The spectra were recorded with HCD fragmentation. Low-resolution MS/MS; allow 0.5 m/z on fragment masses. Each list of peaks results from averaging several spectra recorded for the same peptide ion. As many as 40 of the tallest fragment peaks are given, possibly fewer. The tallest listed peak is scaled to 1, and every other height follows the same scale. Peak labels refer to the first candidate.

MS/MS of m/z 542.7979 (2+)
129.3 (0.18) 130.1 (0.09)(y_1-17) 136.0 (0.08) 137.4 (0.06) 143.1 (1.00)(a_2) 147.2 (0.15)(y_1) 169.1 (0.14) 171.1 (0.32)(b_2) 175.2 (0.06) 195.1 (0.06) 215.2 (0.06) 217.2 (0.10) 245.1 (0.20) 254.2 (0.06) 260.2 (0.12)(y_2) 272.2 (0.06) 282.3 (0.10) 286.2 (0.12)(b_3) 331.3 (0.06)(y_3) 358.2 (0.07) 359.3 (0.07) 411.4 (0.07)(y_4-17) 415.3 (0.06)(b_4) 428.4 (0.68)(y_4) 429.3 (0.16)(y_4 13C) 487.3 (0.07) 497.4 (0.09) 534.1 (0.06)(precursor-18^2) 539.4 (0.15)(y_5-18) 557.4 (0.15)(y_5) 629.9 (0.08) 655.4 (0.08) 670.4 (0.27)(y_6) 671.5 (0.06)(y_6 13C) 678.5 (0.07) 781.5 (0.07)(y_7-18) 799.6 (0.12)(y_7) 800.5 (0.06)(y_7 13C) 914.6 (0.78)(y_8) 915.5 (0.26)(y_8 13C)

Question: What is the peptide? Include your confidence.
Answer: AVDEIEPALK
Assignment confidence: 99%

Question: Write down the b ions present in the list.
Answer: b2, b3 and b4.

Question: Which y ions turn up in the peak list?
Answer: y1, y2, y3, y4, y5, y6, y7 and y8.

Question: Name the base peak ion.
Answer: The peak at m/z 143.1 is the ion a_2, which here means the first 2 residues (AV), charge 1+, minus CO.